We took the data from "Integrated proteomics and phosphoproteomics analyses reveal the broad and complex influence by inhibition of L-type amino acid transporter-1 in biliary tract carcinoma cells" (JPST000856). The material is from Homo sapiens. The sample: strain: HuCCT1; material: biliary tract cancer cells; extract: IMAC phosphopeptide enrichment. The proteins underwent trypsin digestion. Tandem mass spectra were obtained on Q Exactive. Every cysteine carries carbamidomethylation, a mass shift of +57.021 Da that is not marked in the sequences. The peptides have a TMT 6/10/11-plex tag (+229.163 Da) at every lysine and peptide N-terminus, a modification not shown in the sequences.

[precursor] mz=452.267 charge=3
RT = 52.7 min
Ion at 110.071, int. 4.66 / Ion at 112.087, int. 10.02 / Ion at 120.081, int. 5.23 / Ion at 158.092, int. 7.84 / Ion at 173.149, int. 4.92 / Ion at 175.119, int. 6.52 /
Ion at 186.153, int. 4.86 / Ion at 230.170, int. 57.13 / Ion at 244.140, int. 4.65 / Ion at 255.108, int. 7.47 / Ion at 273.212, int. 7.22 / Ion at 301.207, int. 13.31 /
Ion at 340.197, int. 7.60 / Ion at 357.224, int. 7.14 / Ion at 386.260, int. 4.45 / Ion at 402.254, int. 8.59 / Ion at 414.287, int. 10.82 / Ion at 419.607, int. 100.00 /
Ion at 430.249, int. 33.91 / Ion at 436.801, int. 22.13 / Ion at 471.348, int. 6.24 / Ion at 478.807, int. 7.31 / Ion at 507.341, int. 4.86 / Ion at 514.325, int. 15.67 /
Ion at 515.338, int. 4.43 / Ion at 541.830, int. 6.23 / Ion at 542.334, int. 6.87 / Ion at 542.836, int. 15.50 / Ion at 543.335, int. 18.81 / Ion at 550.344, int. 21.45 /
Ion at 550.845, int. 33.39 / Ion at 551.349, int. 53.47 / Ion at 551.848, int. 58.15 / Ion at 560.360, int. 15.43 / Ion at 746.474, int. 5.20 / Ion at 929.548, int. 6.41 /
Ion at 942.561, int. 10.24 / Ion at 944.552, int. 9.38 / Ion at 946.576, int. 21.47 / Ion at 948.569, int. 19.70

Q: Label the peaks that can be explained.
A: 175.119 y1 +R | 301.207 b1 +A | 430.249 b2 +E | 543.335 b3 +L | 507.341 b5 2+ +KL | 158.092 y1-NH3 | 244.140 y2-H3PO4 | 357.224 y3-H3PO4 | 414.287 y5-H3PO4 2+ | 478.807 y6-H3PO4 2+ | 273.212 a1 | 402.254 a2 | 515.338 a3 | 419.607 parent-H3PO4 3+ | 112.087 immonium R-NH3 | 230.170 intact tag

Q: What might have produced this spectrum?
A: AELKLS(ph)R (99%)